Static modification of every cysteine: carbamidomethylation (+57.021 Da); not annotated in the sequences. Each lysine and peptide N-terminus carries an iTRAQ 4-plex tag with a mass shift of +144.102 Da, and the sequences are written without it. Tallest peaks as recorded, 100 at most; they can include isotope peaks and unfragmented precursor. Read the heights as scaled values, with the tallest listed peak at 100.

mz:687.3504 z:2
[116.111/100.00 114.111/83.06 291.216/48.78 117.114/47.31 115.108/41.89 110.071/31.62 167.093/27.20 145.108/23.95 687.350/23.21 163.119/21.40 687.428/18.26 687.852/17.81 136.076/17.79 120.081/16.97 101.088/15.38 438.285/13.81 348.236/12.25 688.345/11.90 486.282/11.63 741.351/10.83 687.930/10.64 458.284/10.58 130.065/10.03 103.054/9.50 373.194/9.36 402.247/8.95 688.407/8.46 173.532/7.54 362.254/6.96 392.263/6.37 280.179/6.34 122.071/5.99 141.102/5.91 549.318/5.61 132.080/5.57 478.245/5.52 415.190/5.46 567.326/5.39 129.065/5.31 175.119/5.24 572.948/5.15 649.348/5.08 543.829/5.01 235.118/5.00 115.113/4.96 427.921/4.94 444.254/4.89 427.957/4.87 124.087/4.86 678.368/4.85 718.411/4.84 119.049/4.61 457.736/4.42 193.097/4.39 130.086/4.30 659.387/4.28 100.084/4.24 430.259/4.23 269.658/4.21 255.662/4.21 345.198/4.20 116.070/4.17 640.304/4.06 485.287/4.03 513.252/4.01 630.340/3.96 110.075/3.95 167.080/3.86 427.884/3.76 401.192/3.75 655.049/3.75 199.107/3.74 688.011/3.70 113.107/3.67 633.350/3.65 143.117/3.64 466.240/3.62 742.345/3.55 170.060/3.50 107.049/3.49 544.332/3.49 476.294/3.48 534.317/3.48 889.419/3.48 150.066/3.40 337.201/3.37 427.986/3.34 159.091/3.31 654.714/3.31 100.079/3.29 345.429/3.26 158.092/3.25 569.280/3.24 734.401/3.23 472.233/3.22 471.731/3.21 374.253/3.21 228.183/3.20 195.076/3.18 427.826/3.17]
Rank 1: NNLFTSSAGYR (confident)
PTMs: only the fixed ones; Molecular formula: C57[13C]3H92N17[15N]O19; Calculated mass: 1372.6857 Da; Error: +0.4 ppm; Matched intensity: 46%; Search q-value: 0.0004; From protein: Collagen alpha-3(VI) chain (COL6A3, P12111); Residues: 534-544; Order taken from the database: N1-N2, A8-Y10
Peak identities:
116.11 reporter ion
114.11 reporter ion
117.11 reporter ion
115.11 reporter ion
145.11 whole tag
687.35 precursor++
687.85 precursor++ iso1
136.08 imm(Y)
120.08 imm(F)
486.28 b3
741.35 y7
458.28 a3
373.19 b2
175.12 y1
115.11 reporter ion
345.20 a2
640.30 y6
633.35 b4
466.24 y4
158.09 y1-NH3
734.40 b5

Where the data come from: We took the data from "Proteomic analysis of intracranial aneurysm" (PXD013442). Organism(s): Homo sapiens. Conditions of this sample: material: brain vessel tissue; groups in itraq mix: control and three intracranial aneurysm subgroups (pooled). Protein digestion was performed with trypsin. Fragment spectra were generated by HCD and measured on LTQ Orbitrap.